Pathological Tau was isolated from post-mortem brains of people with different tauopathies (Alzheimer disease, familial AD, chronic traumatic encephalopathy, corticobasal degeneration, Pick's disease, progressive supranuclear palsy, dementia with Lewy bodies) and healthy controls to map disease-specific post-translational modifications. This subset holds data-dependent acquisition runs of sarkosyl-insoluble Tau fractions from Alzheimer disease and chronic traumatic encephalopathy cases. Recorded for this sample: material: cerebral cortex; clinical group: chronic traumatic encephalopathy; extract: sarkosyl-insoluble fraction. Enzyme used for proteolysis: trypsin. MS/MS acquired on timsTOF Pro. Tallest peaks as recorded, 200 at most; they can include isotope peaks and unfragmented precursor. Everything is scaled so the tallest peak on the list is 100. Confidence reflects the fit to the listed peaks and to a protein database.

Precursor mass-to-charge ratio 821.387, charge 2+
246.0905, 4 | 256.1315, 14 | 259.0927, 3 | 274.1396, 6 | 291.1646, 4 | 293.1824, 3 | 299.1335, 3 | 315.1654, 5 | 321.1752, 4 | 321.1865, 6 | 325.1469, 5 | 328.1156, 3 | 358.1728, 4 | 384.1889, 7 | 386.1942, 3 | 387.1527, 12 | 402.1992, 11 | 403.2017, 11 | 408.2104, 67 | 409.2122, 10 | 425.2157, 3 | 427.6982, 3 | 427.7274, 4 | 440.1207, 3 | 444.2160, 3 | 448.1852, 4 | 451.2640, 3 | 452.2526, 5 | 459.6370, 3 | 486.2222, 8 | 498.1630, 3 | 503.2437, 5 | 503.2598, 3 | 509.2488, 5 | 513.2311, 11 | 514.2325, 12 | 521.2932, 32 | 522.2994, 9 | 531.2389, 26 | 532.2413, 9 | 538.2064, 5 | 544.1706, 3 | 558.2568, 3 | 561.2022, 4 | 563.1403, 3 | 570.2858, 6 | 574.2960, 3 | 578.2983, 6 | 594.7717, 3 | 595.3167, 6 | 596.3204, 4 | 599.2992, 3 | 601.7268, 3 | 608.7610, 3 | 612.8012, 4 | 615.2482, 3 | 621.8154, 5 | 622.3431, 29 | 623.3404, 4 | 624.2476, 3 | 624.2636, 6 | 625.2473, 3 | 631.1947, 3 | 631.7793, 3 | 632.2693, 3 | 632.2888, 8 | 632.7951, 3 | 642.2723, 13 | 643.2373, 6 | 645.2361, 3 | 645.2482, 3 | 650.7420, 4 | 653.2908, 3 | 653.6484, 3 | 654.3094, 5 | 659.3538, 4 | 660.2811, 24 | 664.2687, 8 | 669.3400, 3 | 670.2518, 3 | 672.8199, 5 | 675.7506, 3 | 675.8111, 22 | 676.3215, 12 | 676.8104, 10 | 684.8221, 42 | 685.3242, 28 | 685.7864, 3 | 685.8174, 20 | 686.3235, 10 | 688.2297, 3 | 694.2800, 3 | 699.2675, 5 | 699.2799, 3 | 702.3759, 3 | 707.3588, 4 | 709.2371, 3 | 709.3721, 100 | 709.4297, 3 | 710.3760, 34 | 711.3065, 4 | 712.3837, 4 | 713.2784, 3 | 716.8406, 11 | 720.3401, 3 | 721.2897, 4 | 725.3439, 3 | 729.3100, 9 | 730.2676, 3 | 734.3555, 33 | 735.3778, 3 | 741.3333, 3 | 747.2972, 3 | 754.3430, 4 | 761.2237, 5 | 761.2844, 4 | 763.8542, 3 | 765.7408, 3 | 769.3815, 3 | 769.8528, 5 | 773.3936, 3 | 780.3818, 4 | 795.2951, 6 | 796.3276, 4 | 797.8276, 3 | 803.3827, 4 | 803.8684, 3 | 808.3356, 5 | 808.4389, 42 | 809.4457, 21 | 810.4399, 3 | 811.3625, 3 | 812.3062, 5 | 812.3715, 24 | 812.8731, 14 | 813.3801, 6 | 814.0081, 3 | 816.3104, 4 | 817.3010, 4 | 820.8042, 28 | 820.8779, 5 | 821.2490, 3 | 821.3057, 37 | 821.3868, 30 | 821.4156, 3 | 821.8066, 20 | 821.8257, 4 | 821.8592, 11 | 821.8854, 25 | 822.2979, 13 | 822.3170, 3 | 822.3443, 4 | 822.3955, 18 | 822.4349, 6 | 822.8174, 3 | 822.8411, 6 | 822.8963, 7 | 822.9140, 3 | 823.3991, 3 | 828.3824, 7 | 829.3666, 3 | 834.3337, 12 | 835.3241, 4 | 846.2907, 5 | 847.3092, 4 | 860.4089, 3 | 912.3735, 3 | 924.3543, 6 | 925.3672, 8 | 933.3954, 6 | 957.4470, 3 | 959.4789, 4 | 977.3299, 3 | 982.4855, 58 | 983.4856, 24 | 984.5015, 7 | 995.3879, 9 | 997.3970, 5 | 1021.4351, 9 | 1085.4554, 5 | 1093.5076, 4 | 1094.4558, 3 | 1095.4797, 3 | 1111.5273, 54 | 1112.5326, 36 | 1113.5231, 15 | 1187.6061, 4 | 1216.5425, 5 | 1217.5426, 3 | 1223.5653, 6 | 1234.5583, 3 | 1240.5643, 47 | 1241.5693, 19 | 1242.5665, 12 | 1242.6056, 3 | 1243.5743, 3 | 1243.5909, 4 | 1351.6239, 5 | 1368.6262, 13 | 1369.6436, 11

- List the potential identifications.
  * SSVQEEC(pam)VSTISSSK 99%

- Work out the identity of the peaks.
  [(709.37, "y7"), (408.21, "y4"), (982.49, "y9"), (1111.53, "y10"), (1240.56, "y11"), (808.44, "y8"), (684.82, "y12^2+"), (1112.53, "y10 isotope"), (710.38, "y7 isotope"), (734.36, "y13^2+"), (521.29, "y5"), (821.39, "prec^2+"), (622.34, "y6"), (685.32, "y12^2+ isotope"), (531.24, "b5"), (983.49, "y9 isotope"), (812.37, "prec-H2O^2+"), (660.28, "b6"), (675.81, "y12-H2O^2+"), (809.45, "y8 isotope"), (1241.57, "y11 isotope"), (812.87, "prec-H2O^2+ isotope"), (256.13, "b3-H2O"), (642.27, "b6-H2O"), (1368.63, "y12"), (834.33, "b7"), (1242.57, "y11 2nd isotope"), (387.15, "QEE internal"), (402.20, "b4"), (513.23, "b5-H2O"), (409.21, "y4 isotope"), (532.24, "b5 isotope"), (522.30, "y5 isotope"), (486.22, "VQEE internal"), (632.29, "a6"), (384.19, "b4-H2O"), (274.14, "b3"), (933.40, "b8"), (813.38, "prec-H2O^2+ 2nd isotope"), (315.17, "SVQ internal"), (503.24, "a5"), (1216.54, "b11-H2O"), (816.31, "b7-H2O"), (817.30, "b7-NH3"), (1093.51, "y10-H2O"), (321.18, "y3"), (725.34, "y13-H2O^2+"), (1243.57, "y11 3rd isotope"), (1217.54, "b11-H2O isotope"), (1234.56, "b11"), (259.09, "EE internal")]

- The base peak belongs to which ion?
  It is y7 at m/z 709.3721: the last 7 residues (STISSSK), charge 1+.